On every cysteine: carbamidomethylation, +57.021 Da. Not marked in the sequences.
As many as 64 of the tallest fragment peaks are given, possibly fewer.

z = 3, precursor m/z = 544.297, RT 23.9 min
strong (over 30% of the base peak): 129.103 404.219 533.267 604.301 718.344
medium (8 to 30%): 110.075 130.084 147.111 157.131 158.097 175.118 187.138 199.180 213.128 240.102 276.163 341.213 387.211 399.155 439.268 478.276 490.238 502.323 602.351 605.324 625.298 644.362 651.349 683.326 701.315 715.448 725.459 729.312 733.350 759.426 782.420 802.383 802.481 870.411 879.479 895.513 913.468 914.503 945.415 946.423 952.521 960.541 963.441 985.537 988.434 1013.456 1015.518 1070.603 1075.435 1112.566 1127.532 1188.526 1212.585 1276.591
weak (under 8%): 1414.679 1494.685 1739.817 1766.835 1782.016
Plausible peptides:
#1 ILKALEGSTNAEQTR | near certain
Calculated monoisotopic mass: 1629.8686 Da
Intensity explained: 46%
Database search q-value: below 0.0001
Ion assignments:
  718.34 y6
  604.30 y5
  533.27 y4
  404.22 y3
  725.46 b7
  963.44 y9
  701.32 y6-NH3
  276.16 y2
  802.38 y7-NH3
  175.12 y1
  199.18 a2
  605.32 b12-H2O 2+
  946.42 y9-NH3
  895.51 b9-H2O
  945.42 y9-H2O
  1276.59 y12
  1188.53 y11-NH3

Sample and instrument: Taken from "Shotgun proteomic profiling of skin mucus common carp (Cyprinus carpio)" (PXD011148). Organism of origin: Cyprinus carpio. The sample: material: skin mucus; treatment: Ichthyophthirius multifiliis exposure by cohabitation; time: 9 days post-exposure; group: exposed 9 days. Protease for the digest: trypsin. MS used: TripleTOF 5600.